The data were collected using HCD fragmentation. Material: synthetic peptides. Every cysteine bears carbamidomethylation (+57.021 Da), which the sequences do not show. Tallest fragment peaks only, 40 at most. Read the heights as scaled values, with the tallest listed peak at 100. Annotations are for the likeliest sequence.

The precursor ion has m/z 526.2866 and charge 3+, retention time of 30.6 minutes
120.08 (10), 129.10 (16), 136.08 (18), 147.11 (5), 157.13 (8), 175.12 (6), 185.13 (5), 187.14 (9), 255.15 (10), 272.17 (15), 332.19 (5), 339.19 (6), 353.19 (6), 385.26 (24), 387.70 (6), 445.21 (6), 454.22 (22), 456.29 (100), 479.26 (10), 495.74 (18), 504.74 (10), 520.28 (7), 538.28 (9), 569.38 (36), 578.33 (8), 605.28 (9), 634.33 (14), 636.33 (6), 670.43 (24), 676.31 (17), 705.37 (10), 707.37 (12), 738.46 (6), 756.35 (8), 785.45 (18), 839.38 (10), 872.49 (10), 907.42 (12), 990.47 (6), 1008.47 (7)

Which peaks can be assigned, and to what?
175.12  y1
272.17  y2
385.26  y3
456.29  y4
569.38  y5
670.43  y6
785.45  y7
872.49  y8
634.33  b5
705.37  b6
353.19  b6 2+
907.42  b8
454.22  b8 2+
1008.47  b9
504.74  b9 2+
255.15  y2-NH3
387.70  b7-H2O 2+
445.21  b8-H2O 2+
990.47  b9-H2O
495.74  b9-H2O 2+
520.28  precursor-H2O 3+
157.13  int(LA-CO)
185.13  int(LA)
120.08  imm. F

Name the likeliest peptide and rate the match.
RKSFDASDTLALPR
How sure: confident, 99%
Other possibilities: -

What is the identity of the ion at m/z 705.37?
The ion b6 gives the peak at m/z 705.37; it corresponds to the first 6 residues (RKSFDA), charge 1+.

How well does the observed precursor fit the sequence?
The error is +0.7 ppm relative to the theoretical m/z of 526.2862.